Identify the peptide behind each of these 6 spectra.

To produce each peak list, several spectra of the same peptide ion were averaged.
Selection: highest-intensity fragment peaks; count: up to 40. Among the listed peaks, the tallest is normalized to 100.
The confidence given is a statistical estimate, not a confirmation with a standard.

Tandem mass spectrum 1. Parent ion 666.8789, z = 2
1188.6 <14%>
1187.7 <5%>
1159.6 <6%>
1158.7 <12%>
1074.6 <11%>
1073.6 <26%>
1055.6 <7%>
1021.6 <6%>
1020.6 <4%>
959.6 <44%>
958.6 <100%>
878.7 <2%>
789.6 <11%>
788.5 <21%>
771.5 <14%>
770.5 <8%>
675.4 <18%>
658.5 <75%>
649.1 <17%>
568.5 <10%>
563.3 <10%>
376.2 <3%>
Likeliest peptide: [iTRAQ4plex]-DN[Deamidated]GLLLHIHR 0.99
PTMs: an iTRAQ 4-plex tag on the N-terminus and deamidation on N2 | Calculated monoisotopic mass: 1331.7432 Da | Protein's organism: Arabidopsis thaliana
Matched peaks: 675.4 -> y5+, 770.5 -> y6-H2O+, 771.5 -> b6+, 788.5 -> y6+, 789.6 -> y6+ 13C, 958.6 -> y8+, 959.6 -> y8+ 13C, 1021.6 -> b8+, 1055.6 -> y9-H2O+, 1073.6 -> y9+, 1074.6 -> y9+ 13C, 1158.7 -> b9+, 1159.6 -> b9+ 13C

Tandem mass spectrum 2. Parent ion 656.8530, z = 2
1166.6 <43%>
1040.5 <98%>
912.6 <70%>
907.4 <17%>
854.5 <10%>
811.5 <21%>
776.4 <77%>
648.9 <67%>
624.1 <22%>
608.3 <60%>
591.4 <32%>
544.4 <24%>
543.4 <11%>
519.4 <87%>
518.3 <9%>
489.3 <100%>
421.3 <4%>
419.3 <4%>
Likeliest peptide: [iTRAQ4plex]-EQSFSADLK[iTRAQ4plex] 0.85; or none of these 0.15
PTMs: an iTRAQ 4-plex tag on the N-terminus and an iTRAQ 4-plex tag on K9 | Calculated monoisotopic mass: 1311.6914 Da | Protein's organism: Arabidopsis thaliana
Matched peaks: 489.3 -> b3+, 519.4 -> y3+, 776.4 -> b6-H2O+

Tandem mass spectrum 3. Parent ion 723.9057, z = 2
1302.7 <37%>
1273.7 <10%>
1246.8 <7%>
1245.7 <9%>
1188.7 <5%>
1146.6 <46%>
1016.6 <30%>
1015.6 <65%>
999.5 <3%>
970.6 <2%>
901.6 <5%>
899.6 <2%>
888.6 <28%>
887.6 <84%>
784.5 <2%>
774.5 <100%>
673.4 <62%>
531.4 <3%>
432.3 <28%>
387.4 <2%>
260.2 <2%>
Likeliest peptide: [iTRAQ4plex]-GVMQILNC[Carbamidomethyl]VIR 0.99
PTMs: an iTRAQ 4-plex tag on the N-terminus and carbamidomethylation on C8 | Calculated monoisotopic mass: 1445.7969 Da
Matched peaks: 387.4 -> y3+, 432.3 -> b3+, 673.4 -> b5+, 774.5 -> y6+, 887.6 -> y7+, 888.6 -> y7+ 13C, 1015.6 -> y8+, 1016.6 -> y8+ 13C, 1146.6 -> y9+, 1245.7 -> y10+, 1246.8 -> y10+ 13C

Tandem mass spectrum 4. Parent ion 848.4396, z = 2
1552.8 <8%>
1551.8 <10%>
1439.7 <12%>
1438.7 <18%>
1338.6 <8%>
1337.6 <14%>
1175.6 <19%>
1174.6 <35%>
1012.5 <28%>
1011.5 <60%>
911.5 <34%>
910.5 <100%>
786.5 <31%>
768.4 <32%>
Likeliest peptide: [iTRAQ4plex]-LTYYTPEYETK[iTRAQ4plex] 0.99
PTMs: an iTRAQ 4-plex tag on the N-terminus and an iTRAQ 4-plex tag on K11 | Calculated monoisotopic mass: 1694.8647 Da | Protein's organism: Arabidopsis thaliana
Matched peaks: 768.4 -> b5-H2O+, 786.5 -> b5+, 910.5 -> y6+, 911.5 -> y6+ 13C, 1011.5 -> y7+, 1174.6 -> y8+, 1175.6 -> b8+, 1337.6 -> y9+, 1338.6 -> y9+ 13C, 1438.7 -> y10+, 1439.7 -> y10+ 13C

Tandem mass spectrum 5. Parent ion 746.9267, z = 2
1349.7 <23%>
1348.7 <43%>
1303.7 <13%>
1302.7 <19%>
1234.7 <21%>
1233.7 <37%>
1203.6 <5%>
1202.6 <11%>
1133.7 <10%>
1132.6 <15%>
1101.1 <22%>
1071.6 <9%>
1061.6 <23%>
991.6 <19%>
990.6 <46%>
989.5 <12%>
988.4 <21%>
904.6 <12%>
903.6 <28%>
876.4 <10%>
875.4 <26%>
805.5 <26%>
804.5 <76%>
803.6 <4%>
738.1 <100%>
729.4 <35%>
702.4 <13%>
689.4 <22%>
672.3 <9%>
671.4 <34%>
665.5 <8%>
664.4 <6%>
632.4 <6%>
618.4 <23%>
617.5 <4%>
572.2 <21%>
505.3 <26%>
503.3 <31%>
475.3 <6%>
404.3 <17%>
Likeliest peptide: [iTRAQ4plex]-N[Deamidated]TAASVGEITLK[iTRAQ4plex] 0.99
PTMs: an iTRAQ 4-plex tag on the N-terminus, deamidation on N1 and an iTRAQ 4-plex tag on K12 | Calculated monoisotopic mass: 1491.8388 Da
Matched peaks: 404.3 -> y2+, 475.3 -> a4+, 503.3 -> b4+, 505.3 -> y3+, 572.2 -> b5-H2O+, 617.5 -> y11++, 618.4 -> y4+, 671.4 -> b6-H2O+, 689.4 -> b6+, 729.4 -> y5-H2O+ or b7-NH3+, 738.1 -> prec-H2O++, 804.5 -> y6+, 805.5 -> y6+ 13C, 875.4 -> b8+, 876.4 -> b8+ 13C, 903.6 -> y7+, 904.6 -> y7+ 13C, 988.4 -> b9+, 989.5 -> b9+ 13C, 990.6 -> y8+, 991.6 -> y8+ 13C, 1061.6 -> y9+, 1071.6 -> b10-H2O+, 1132.6 -> y10+, 1133.7 -> y10+ 13C, 1202.6 -> b11+, 1203.6 -> b11+ 13C, 1233.7 -> y11+, 1234.7 -> y11+ 13C

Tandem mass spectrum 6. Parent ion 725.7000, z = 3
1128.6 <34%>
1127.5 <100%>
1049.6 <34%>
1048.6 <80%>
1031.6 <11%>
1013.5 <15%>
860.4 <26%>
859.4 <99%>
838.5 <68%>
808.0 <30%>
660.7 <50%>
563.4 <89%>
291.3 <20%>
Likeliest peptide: [iTRAQ4plex]-SGGGMGGPGGPGNPLQFGQSK[iTRAQ4plex] 0.90
PTMs: an iTRAQ 4-plex tag on the N-terminus and an iTRAQ 4-plex tag on K21 | Calculated monoisotopic mass: 2174.0782 Da | Protein's organism: Arabidopsis thaliana
Matched peaks: 291.3 -> y1+, 563.4 -> y4+, 660.7 -> b15-H2O++, 838.5 -> y6+, 859.4 -> b10+, 860.4 -> b10+ 13C, 1013.5 -> b12+, 1031.6 -> y8-NH3+, 1048.6 -> y8+, 1049.6 -> y8+ 13C, 1127.5 -> b13+, 1128.6 -> b13+ 13C

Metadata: Taxonomy: Arabidopsis thaliana. Peptides were fragmented with CID. Fragment masses are of low resolution, good to about 0.5 m/z.